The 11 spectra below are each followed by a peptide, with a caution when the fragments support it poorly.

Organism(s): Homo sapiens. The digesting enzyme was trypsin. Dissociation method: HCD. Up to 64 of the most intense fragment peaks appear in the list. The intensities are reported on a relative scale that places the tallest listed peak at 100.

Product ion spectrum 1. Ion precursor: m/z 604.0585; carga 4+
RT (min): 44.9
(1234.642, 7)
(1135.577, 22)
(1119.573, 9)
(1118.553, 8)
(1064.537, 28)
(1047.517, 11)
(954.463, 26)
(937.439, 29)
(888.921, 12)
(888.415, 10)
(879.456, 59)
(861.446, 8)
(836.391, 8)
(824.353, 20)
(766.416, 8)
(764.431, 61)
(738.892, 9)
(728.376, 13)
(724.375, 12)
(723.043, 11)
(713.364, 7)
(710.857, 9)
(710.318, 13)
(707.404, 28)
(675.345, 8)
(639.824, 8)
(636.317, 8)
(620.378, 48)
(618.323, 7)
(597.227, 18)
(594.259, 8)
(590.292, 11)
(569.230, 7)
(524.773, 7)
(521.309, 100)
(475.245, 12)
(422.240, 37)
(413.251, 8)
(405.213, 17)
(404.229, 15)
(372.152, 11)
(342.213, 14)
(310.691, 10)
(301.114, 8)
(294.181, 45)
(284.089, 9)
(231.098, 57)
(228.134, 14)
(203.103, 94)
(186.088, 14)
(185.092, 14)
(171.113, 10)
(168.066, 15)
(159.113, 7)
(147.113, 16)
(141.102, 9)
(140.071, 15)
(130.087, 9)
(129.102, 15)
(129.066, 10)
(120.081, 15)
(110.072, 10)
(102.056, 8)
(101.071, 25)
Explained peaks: y1 at 147.113 | y2 at 294.181 | y3 at 422.240 | y4 at 521.309 | y5 at 620.378 | y5++ at 310.691 | y6 at 707.404 | y7 at 764.431 | y8 at 879.456 | y10 at 1064.537 | y11 at 1135.577 | y12 at 1234.642 | y20+++ at 728.376 | b2 at 231.098 | b7 at 824.353 | b10++ at 590.292 | b11++ at 639.824 | b12++ at 675.345 | y1-H2O at 129.102 | y1-NH3 at 130.087 | y3-H2O at 404.229 | y3-NH3 at 405.213 | y8-H2O at 861.446 | y10-NH3 at 1047.517 | y11-NH3 at 1118.553 | b17-H2O++ at 888.415 | a2 at 203.103 | internal AG at 129.066 | internal VA at 171.113 | internal GQ at 186.088 | internal IN at 228.134 | internal GQD at 301.114 | internal AGQD at 372.152 | imm Q at 101.071 | imm E at 102.056 | imm H at 110.072 | imm F at 120.081 | b17-H2O++ M+1 at 888.921
ID: TENNDHINLKVAGQDGSVVQFK
Assignment confidence: 0.50
Lower-ranked matches: TENNN[Deamidated]HINLKVAGQDGSVVQFK - 0.15; TENN[Deamidated]NHINLKVAGQDGSVVQFK - 0.15; TEN[Deamidated]NNHINLKVAGQDGSVVQFK - 0.10

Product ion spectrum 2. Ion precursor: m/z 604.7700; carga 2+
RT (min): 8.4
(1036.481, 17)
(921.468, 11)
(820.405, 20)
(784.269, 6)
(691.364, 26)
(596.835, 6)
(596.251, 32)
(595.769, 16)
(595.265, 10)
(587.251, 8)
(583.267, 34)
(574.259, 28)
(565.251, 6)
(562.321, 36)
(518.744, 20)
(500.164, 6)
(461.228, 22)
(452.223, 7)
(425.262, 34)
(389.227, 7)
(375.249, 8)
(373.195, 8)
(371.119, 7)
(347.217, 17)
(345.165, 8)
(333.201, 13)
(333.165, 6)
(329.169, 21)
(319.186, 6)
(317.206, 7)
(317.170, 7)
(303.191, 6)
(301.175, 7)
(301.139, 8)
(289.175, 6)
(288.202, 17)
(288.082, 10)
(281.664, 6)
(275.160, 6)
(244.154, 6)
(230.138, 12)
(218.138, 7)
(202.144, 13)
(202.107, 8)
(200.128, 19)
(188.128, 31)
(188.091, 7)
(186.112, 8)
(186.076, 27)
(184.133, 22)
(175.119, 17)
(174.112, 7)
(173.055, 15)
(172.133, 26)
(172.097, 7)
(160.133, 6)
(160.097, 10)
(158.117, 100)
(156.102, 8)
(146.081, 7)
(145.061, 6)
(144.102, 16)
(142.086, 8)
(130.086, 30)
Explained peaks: y1 at 175.119 | y2 at 288.202 | y3 at 425.262 | y4 at 562.321 | y4++ at 281.664 | y5 at 691.364 | y6 at 820.405 | y7++ at 461.228 | y8 at 1036.481 | y8++ at 518.744 | b1 at 173.055 | b2 at 288.082 | b6 at 784.269 | y7-H2O++ at 452.223 | b3-H2O at 371.119 | b4-H2O at 500.164 | a1 at 145.061 | precursor-NH3++ at 596.251
ID: [Carbamyl]-EDTEEHHLR
Assignment confidence: 0.99
Lower-ranked matches: none

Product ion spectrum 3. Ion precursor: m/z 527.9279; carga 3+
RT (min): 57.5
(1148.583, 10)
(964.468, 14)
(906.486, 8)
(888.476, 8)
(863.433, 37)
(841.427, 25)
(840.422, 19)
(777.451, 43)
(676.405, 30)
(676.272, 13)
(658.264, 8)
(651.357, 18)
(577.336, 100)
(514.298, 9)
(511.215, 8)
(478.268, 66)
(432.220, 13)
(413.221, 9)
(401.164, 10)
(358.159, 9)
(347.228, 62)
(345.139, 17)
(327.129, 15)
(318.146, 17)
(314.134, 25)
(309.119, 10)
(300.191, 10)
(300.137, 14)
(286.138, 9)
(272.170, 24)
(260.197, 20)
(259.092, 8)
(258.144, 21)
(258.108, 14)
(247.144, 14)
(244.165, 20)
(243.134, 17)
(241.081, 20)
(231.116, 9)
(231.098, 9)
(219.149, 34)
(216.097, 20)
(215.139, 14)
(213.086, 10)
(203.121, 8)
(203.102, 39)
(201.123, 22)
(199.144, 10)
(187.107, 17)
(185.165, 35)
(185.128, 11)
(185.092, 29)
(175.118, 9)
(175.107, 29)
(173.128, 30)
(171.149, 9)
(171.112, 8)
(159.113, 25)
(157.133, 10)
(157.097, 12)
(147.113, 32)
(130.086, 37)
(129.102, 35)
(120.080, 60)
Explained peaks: y1 at 147.113 | y2 at 260.197 | y3 at 347.228 | y4 at 478.268 | y5 at 577.336 | y6 at 676.405 | y7 at 777.451 | y8 at 906.486 | b2 at 203.102 | b6 at 676.272 | y1-H2O at 129.102 | y1-NH3 at 130.086 | y8-H2O at 888.476 | b2-H2O at 185.092 | b3-H2O at 314.134 | b4-H2O at 401.164 | b6-H2O at 658.264 | a2 at 175.107 | internal VV-CO at 171.149 | internal TV-CO at 173.128 | internal VV at 199.144 | internal TV at 201.123 | internal VM-CO at 203.121 | internal TE-H2O at 213.086 | internal SQ at 216.097 | internal TE at 231.098 | internal VM at 231.116 | internal EE-H2O at 241.081 | internal QE at 258.108 | internal EE at 259.092 | internal VMS-H2O at 300.137 | internal TVV at 300.191 | internal VMS at 318.146 | internal ESQ-H2O at 327.129 | internal ESQ at 345.139
ID: TTESQEETVVMSLK
Assignment confidence: 0.99
Lower-ranked matches: none
Source protein: Caldesmon (CALD1, Q05682); Protein's organism: Homo sapiens

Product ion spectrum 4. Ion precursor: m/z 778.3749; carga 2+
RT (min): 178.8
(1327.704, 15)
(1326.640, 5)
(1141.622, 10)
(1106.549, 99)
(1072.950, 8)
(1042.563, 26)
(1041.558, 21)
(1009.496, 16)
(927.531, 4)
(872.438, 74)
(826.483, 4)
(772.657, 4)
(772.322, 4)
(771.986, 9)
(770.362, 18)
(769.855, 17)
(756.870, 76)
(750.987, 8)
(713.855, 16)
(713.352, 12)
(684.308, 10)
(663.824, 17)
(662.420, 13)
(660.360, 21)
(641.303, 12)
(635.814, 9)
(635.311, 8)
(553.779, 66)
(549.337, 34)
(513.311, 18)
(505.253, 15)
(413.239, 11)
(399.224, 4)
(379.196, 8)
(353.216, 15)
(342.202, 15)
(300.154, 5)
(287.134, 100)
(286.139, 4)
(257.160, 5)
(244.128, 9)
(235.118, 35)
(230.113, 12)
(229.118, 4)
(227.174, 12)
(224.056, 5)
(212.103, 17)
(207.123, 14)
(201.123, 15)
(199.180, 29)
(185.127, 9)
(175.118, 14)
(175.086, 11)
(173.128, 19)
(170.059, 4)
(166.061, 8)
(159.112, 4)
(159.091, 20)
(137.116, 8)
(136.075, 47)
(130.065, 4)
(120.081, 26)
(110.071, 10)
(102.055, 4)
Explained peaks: y1 at 175.118 | y4 at 660.360 | y6 at 872.438 | y7 at 1009.496 | y7++ at 505.253 | y8 at 1106.549 | y8++ at 553.779 | y9++ at 635.311 | y10 at 1326.640 | y10++ at 663.824 | y11++ at 713.352 | b2 at 230.113 | b3 at 287.134 | b6 at 684.308 | b2-H2O at 212.103 | precursor-NH3++ at 769.855 | internal PH-CO at 207.123 | internal PH at 235.118 | imm H at 110.071 | imm Y at 136.075 | imm W at 159.091 | y9++ M+1 at 635.814 | y11++ M+1 at 713.855 | precursor-NH3++ M+1 at 770.362
ID: [Carbamyl]-SVGYPHPDWIWR
Assignment confidence: 0.99
Lower-ranked matches: none
Source protein: Neuroplastin (NPTN, Q9Y639); Protein's organism: Homo sapiens

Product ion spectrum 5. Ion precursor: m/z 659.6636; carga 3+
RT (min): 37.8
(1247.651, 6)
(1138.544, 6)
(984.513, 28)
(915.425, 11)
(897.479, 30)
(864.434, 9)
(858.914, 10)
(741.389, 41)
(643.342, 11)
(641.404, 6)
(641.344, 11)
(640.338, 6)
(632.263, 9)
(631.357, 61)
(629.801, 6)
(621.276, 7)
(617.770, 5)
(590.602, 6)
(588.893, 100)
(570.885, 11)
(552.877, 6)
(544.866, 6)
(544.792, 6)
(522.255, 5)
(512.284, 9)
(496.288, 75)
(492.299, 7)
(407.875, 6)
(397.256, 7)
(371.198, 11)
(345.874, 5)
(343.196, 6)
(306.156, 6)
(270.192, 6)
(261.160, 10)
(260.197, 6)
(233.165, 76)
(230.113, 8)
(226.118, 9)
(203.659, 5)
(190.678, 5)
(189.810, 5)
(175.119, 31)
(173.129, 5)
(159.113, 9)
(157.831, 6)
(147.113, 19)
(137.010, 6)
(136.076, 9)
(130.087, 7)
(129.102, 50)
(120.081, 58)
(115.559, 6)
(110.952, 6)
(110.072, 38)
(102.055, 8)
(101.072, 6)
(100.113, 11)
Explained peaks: y1 at 147.113 | y2 at 260.197 | y3 at 397.256 | y4 at 512.284 | y5 at 640.338 | y6 at 741.389 | y6++ at 371.198 | y8 at 897.479 | y9 at 984.513 | y15++ at 858.914 | b2 at 261.160 | b7 at 864.434 | y1-H2O at 129.102 | y1-NH3 at 130.087 | a2 at 233.165 | internal DKV at 343.196 | imm Q at 101.072 | imm E at 102.055 | imm H at 110.072 | imm F at 120.081
ID: FIDKVC[Carbamidomethyl]TESGVTQDHIK
Assignment confidence: 0.99
Lower-ranked matches: none
Source protein: Myotubularin-related protein 13 (SBF2, Q86WG5); Protein's organism: Homo sapiens

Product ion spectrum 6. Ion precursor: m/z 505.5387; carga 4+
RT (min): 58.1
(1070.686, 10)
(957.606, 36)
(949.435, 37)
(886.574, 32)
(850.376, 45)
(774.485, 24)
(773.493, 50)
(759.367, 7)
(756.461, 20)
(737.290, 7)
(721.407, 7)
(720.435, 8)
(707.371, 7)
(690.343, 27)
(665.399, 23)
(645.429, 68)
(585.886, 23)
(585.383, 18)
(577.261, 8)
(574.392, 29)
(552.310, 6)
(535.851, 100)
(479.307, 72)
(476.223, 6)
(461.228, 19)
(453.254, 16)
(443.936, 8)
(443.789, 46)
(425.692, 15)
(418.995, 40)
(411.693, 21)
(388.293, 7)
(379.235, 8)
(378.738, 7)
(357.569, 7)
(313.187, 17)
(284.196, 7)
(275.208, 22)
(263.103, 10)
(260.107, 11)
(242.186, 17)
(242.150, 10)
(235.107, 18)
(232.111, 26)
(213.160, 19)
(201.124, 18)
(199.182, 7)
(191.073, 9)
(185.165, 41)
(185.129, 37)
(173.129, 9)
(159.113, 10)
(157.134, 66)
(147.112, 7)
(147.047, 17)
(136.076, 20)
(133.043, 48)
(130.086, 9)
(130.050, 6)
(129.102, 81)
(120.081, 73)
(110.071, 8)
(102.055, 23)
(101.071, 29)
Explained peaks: y1 at 147.112 | y2 at 275.208 | y3 at 388.293 | y5 at 574.392 | y6 at 645.429 | y7 at 773.493 | y8 at 886.574 | y8++ at 443.789 | y9 at 957.606 | y9++ at 479.307 | y10 at 1070.686 | y10++ at 535.851 | y10+++ at 357.569 | y11++ at 585.383 | y12++ at 665.399 | y12+++ at 443.936 | b2 at 242.186 | b6 at 690.343 | b7 at 850.376 | b7++ at 425.692 | b8 at 949.435 | y1-H2O at 129.102 | y1-NH3 at 130.086 | y7-NH3 at 756.461 | y7-NH3++ at 378.738 | y13-NH3++ at 721.407 | internal IA-CO at 157.134 | internal IA at 185.129 | internal VI-CO at 185.165 | internal VI at 213.160 | internal C[Carbamidomethyl]V-CO at 232.111 | internal DF-CO at 235.107 | internal LQ at 242.150 | internal C[Carbamidomethyl]V at 260.107 | internal DF at 263.103 | internal VIA at 284.196 | internal ALQ at 313.187 | imm Q at 101.071 | imm E at 102.055 | imm F at 120.081 | imm C(cam) at 133.043 | y11++ M+1 at 585.886
ID: LKDFGEC[Carbamidomethyl]VIALQASVIKK
Assignment confidence: 0.99
Lower-ranked matches: none
Source protein: Tyrosine-protein kinase BAZ1B (BAZ1B, Q9UIG0); Protein's organism: Homo sapiens

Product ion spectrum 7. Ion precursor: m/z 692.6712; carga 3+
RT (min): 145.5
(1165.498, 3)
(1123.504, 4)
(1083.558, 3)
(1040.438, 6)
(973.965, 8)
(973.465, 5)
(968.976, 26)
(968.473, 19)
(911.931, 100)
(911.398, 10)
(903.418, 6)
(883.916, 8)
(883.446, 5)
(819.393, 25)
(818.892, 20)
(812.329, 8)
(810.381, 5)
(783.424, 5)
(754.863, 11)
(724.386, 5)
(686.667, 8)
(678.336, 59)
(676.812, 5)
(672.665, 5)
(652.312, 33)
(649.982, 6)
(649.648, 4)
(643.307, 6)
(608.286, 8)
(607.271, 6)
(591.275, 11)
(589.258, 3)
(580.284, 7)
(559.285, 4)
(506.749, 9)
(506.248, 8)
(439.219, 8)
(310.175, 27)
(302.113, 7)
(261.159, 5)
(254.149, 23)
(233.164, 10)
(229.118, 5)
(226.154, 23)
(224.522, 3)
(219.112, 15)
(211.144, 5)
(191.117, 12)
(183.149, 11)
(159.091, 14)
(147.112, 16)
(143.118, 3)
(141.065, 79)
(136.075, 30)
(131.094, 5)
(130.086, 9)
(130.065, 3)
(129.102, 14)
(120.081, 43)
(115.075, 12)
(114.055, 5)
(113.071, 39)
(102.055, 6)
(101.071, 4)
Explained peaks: y1 at 147.112 | y2 at 310.175 | y3 at 439.219 | y6 at 812.329 | y7 at 911.398 | y8 at 1040.438 | y11++ at 676.812 | y12++ at 754.863 | y13++ at 818.892 | y14++ at 911.931 | y14+++ at 608.286 | y15++ at 968.473 | b1 at 141.065 | b2 at 254.149 | b5 at 724.386 | b13++ at 819.393 | b14++ at 883.916 | y1-H2O at 129.102 | y1-NH3 at 130.086 | y14-NH3++ at 903.418 | a1 at 113.071 | a2 at 226.154 | precursor-H2O+++ at 686.667 | internal EV at 229.118 | imm Q at 101.071 | imm E at 102.055 | imm Y at 136.075 | imm W at 159.091 | y15++ M+1 at 968.976
ID: [Carbamyl]-PIWQRPSKEVEEDEYK
Assignment confidence: 0.99
Lower-ranked matches: none
Source protein: Endoplasmin (HSP90B1, P14625); Protein's organism: Homo sapiens

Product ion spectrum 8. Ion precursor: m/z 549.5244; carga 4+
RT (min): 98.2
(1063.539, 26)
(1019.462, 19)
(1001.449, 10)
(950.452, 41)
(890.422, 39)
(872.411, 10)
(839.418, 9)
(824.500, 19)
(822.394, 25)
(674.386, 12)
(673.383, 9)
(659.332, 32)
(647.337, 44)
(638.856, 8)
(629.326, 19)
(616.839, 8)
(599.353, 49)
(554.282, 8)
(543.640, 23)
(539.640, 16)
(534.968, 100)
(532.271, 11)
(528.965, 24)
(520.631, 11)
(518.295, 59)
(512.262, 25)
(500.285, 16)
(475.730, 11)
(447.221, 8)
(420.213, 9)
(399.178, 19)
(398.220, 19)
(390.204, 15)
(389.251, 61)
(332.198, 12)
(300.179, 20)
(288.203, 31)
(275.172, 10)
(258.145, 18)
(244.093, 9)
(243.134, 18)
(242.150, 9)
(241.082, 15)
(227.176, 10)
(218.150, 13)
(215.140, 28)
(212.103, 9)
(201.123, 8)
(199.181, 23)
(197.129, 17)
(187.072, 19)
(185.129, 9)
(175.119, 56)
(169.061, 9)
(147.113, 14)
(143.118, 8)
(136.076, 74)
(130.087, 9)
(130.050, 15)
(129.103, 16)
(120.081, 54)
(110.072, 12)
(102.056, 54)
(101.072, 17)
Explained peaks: y1 at 175.119 | y2 at 288.203 | y3 at 389.251 | y4 at 518.295 | y5 at 647.337 | y8 at 890.422 | y9 at 1019.462 | b3 at 399.178 | b4 at 512.262 | b5 at 659.332 | b6 at 822.394 | b7 at 950.452 | b7++ at 475.730 | b8 at 1063.539 | b8++ at 532.271 | y4-H2O at 500.285 | y5-H2O at 629.326 | y8-H2O at 872.411 | y9-H2O at 1001.449 | internal EG-H2O at 169.061 | internal EG at 187.072 | internal TL-H2O at 197.129 | internal LL-CO at 199.181 | internal TL at 215.140 | internal LL at 227.176 | internal QL at 242.150 | internal LE at 243.134 | internal EGG at 244.093 | internal FHI at 398.220 | imm Q at 101.072 | imm E at 102.056 | imm H at 110.072 | imm F at 120.081 | imm Y at 136.076
ID: NFHIFYQLLEGGEEETLR
Assignment confidence: 0.99
Lower-ranked matches: none
Source protein: Unconventional myosin-Ic (MYO1C, O00159); Protein's organism: Homo sapiens

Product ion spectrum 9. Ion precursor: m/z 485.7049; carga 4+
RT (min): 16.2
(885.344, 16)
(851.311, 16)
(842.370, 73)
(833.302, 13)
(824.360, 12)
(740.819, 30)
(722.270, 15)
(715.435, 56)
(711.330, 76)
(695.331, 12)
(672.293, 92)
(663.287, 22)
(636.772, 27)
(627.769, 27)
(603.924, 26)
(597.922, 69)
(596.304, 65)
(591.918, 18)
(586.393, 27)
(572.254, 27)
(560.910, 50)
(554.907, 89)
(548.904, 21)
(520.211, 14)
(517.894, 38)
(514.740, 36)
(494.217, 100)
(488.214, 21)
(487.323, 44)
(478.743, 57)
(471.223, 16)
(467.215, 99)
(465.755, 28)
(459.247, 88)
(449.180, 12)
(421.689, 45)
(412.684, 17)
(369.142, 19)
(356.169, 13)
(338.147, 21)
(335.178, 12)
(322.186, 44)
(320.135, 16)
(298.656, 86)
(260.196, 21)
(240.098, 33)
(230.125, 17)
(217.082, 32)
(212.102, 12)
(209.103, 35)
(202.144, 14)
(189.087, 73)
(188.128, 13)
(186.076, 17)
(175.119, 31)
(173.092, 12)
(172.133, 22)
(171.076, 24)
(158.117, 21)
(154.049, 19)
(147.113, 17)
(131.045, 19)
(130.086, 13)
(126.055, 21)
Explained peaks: y1 at 175.119 | y2 at 322.186 | y3 at 459.247 | y3++ at 230.125 | y4 at 596.304 | y4++ at 298.656 | y5 at 711.330 | y5++ at 356.169 | y6 at 842.370 | y6++ at 421.689 | y7++ at 471.223 | y8++ at 514.740 | y9++ at 572.254 | y10++ at 636.772 | y11++ at 672.293 | y12++ at 740.819 | y12+++ at 494.217 | y13+++ at 517.894 | y14+++ at 560.910 | y15+++ at 603.924 | b1 at 131.045 | y6-H2O at 824.360 | y6-H2O++ at 412.684 | y10-H2O++ at 627.769 | y11-H2O++ at 663.287 | internal AH at 209.103 | internal EAH-H2O at 320.135 | internal EAH at 338.147
ID: [Carbamyl]-SEEAHAEDSVMDHHFR
Assignment confidence: 0.99
Lower-ranked matches: none
Source protein: SERPINE1 mRNA-binding protein 1 (SERBP1, Q8NC51); Protein's organism: Homo sapiens

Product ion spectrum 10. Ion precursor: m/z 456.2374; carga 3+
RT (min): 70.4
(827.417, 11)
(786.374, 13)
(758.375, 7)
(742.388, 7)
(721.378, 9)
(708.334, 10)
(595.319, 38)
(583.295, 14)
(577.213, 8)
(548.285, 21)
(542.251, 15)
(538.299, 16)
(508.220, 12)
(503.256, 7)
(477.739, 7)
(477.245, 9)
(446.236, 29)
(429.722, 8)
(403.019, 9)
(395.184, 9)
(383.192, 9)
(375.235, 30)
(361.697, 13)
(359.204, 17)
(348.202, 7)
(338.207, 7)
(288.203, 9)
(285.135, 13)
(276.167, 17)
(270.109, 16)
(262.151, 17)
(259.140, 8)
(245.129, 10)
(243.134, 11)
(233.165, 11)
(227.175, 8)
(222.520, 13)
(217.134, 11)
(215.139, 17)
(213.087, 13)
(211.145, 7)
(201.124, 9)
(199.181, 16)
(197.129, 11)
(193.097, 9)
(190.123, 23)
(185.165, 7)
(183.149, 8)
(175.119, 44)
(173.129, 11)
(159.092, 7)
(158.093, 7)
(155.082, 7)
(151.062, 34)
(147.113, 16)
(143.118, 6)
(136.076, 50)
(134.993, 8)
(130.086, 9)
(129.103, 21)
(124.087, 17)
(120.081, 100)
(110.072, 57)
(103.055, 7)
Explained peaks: y1 at 175.119 | y2 at 276.167 | y3 at 375.235 | y4 at 538.299 | y5 at 595.319 | y6 at 742.388 | y8++ at 477.739 | b2 at 243.134 | y1-NH3 at 158.093 | y2-NH3 at 259.140 | b3-H2O at 338.207 | a2 at 215.139 | internal GPD at 270.109 | internal LGPD at 383.192 | imm F at 120.081 | imm Y at 136.076
ID: ELLGPDFGYVTR
Assignment confidence: 0.99
Lower-ranked matches: none
Source protein: Protein-arginine deiminase type-2 (PADI2, Q9Y2J8); Protein's organism: Homo sapiens

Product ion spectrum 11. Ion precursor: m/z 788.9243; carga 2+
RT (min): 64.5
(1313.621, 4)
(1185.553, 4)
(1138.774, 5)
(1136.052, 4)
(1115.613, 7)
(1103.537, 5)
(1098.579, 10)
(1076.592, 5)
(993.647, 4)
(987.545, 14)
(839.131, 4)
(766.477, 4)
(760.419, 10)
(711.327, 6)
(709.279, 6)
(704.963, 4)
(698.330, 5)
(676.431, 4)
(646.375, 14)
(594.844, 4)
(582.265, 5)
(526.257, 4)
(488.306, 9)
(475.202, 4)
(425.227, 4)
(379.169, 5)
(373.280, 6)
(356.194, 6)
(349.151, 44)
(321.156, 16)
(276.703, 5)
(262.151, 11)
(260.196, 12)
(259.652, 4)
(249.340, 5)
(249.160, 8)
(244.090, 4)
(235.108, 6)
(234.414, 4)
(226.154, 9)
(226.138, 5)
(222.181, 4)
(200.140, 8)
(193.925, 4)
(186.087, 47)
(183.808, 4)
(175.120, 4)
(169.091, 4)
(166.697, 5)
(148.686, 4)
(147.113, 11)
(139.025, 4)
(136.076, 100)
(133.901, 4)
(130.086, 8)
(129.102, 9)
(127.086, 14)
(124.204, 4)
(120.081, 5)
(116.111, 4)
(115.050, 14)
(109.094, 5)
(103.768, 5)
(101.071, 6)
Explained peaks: y1 at 147.113 | y2 at 260.196 | y3 at 373.280 | y4 at 488.306 | y6 at 646.375 | y7 at 760.419 | y9 at 987.545 | y10 at 1115.613 | b1 at 115.050 | b2 at 186.087 | b3 at 349.151 | y1-H2O at 129.102 | y1-NH3 at 130.086 | y10-NH3 at 1098.579 | a3 at 321.156 | internal AY at 235.108 | internal LQN at 356.194 | imm Q at 101.071 | imm Y at 136.076
ID: [Carbamyl]-AAYLQNLNSADLLK
Assignment confidence: 0.99
Lower-ranked matches: none
Source protein: Myosin-1 (MYH1, P12882); Protein's organism: Homo sapiens